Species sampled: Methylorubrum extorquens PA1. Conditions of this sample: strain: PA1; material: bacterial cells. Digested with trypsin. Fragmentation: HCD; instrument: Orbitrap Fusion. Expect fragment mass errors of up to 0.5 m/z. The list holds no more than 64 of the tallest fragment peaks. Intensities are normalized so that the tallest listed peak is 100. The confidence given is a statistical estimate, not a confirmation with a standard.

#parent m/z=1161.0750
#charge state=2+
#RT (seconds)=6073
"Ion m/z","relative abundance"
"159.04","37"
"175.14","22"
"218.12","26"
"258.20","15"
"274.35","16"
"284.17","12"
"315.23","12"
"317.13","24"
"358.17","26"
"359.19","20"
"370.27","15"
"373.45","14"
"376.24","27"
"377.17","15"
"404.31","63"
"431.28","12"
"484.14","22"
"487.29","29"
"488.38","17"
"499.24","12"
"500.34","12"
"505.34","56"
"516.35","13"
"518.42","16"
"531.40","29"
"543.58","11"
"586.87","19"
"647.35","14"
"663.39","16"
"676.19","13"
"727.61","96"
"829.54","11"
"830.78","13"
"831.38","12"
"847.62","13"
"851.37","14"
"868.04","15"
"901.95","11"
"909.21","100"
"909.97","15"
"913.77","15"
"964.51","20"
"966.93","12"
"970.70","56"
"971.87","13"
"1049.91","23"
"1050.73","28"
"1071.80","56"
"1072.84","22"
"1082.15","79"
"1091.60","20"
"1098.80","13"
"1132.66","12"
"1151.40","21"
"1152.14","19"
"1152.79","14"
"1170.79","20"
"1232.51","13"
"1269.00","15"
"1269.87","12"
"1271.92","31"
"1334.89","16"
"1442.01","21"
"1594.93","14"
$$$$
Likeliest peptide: C[+57.0215]GWTPYDGLTVTGWPVGTVVR (high, 99%)
PTMs: carbamidomethylation on C1; Theoretical neutral mass: 2320.1310 Da; Share of listed intensity explained: 54%; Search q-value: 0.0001; Residues whose order the peaks leave open: C1-G2, P5-D7, G8-L9, P15-V16, G17-T18
Annotation: imm. W at 159.04, y1 at 175.14, b2 at 218.12, y2 at 274.35, y3 at 373.45, a3 at 376.24, b3 at 404.31, b4-H2O at 487.29, b4 at 505.34, y5 at 531.40, y7 at 727.61, y17^2 at 909.21, y8 at 913.77, y9 at 970.70, y9 M+1 at 971.87, b9 at 1050.73, y10 at 1071.80, y10 M+1 at 1072.84, p-H2O^2 at 1152.14, y11 at 1170.79, y12 at 1271.92, y14 at 1442.01, b14 at 1594.93